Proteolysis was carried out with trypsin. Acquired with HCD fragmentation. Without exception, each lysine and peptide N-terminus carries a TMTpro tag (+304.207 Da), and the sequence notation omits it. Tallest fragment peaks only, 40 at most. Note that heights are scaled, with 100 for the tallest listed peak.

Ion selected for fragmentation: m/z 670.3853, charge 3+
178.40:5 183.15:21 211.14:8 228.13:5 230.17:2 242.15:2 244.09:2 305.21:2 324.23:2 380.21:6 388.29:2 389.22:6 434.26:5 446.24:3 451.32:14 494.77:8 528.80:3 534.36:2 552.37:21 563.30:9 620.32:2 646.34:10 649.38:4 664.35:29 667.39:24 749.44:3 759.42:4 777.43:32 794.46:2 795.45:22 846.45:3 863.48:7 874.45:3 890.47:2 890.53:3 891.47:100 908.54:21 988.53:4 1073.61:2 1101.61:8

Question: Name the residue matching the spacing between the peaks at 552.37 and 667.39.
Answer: For a gap of 115.02, the match is aspartate (D), with residue mass 115.03.

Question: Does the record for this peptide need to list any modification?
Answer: None to report.

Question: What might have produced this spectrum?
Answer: EETLNPIIQDTK (0.99)

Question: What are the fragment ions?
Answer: 183.15 (PI-28 internal), 211.14 (PI internal), 228.13 (LN internal), 242.15 (IQ internal), 244.09 (QD internal), 305.21 (cleaved tag), 324.23 (PII internal), 389.22 (y4-18(2+)), 434.26 (b1), 451.32 (y1), 534.36 (y2-18), 552.37 (y2), 563.30 (b2), 646.34 (b3-18), 649.38 (y3-18), 664.35 (b3), 667.39 (y3), 749.44 (a4), 759.42 (b4-18), 777.43 (b4), 795.45 (y4), 863.48 (a5), 874.45 (b5-17), 890.53 (y5-18), 891.47 (b5), 908.54 (y5), 988.53 (b6), 1073.61 (a7), 1101.61 (b7)

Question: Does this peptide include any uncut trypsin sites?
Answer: None present.

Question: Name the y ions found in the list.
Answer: y1, y2, y3, y4 and y5.